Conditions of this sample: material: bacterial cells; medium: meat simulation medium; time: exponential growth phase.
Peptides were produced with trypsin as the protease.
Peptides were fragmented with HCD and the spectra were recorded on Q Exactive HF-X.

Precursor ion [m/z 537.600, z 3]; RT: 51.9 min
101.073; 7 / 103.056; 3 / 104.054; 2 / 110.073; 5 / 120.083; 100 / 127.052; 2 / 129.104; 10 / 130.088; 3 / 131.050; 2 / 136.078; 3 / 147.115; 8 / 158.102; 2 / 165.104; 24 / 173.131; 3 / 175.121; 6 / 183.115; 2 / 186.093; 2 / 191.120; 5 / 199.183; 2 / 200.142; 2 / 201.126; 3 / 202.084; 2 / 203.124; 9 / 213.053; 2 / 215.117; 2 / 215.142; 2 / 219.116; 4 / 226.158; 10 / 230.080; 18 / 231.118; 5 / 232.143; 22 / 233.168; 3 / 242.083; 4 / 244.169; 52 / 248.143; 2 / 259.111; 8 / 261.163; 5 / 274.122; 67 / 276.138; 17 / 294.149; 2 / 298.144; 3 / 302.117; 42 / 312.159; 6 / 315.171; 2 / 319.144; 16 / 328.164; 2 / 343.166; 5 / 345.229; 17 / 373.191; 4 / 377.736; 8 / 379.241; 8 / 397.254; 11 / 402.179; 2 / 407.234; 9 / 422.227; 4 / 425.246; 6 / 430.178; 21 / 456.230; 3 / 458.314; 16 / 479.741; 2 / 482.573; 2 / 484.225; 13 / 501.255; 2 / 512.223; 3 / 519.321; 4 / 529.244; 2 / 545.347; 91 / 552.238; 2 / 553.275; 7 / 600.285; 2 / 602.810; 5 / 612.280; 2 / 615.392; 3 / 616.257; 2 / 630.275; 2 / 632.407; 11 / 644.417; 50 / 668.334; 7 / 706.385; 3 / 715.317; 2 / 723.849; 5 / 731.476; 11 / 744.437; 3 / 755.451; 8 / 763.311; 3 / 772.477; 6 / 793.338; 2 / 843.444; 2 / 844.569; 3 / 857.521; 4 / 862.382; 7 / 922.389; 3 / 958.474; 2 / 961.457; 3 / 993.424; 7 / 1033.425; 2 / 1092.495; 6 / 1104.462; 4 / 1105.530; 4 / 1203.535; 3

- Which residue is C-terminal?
  K = lysine.

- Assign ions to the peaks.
  147.115 [y1+ +K], 244.169 [y2+ +P], 706.385 [y6+], 843.444 [y7+ +H], 422.227 [y7++], 958.474 [y8+ +D], 479.741 [y8++], 553.275 [y9++ +F], 602.810 [y10++ +V], 668.334 [y11++ +M], 276.138 [b2+ +FQ], 129.104 [y1-H2O+], 130.088 [y1-NH3+], 226.158 [y2-H2O+], 723.849 [y12-NH3++], 259.111 [b2-NH3+], 248.143 [a2+], 430.178 [internal HYE], 101.073 [Q immonium], 104.054 [M immonium], 110.073 [H immonium], 120.083 [F immonium], 136.078 [Y immonium]

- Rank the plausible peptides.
    FQMVFDHYEAVPK (0.99)